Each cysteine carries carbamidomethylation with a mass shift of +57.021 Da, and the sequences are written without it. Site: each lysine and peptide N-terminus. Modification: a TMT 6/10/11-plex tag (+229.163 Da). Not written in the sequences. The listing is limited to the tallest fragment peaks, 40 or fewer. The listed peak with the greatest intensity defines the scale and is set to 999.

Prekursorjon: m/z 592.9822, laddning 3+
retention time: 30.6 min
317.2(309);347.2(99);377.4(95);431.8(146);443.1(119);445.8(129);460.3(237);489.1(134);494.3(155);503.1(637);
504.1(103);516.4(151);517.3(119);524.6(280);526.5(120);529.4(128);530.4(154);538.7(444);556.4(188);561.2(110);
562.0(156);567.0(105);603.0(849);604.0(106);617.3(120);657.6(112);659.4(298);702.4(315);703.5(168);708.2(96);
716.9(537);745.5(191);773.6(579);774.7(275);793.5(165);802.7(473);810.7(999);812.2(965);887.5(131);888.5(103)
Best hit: FRTQQNAELNNGR
Confidence: very high
Modified residues: only the fixed ones
Formula: C71[13C]4H122N25[15N]O24
Monoisotopic mass: 1775.9230 Da
Mass error: +1.0 ppm
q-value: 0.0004
Precursor neutral mass: 1775.925 Da
Marked peaks:
b1 377.4
b5 2+ 445.8
y4 460.3
b6 2+ 503.1
b2-NH3 516.4
b7 2+ 538.7
y5-NH3 556.4
b8 2+ 603.0
b3-NH3 617.3
b9 2+ 659.4
y6 702.4
y6 isotope 703.5
b4-NH3 745.5
b11 2+ or y7 773.6
y8 887.5

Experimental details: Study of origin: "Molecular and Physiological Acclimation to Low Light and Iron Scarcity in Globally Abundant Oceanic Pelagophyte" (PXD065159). Origin (species): Pelagomonas calceolata. The study examines how the marine pelagophyte Pelagomonas calceolata acclimates to combined iron and light limitation. Cultures grown at high or low light and iron replete, deplete, or iron-resupplied were sampled at day and night for TMT-labelled proteomics, pooled into five TMT 10-plex sets with internal reference channels and fractionated by high-pH chromatography. Cell pellets lysed, proteins reduced, alkylated, trypsin digested, C18 desalted, TMT10plex labelled with pooled reference channels, five sets fractionated by high-pH C18 and analysed on an LTQ Orbitrap Velos. Recorded for this sample: strain: CCMP1756; material: cells; medium: Aquil synthetic seawater; mixed conditions: iron replete, deplete and resupply at high and low light, day and night, plus pooled reference; fraction: 9. Proteolysis: trypsin. Mass spectrometer: LTQ Orbitrap Velos. Fragmentation method: CID. The fragment scans are low resolution (about ±0.5 m/z).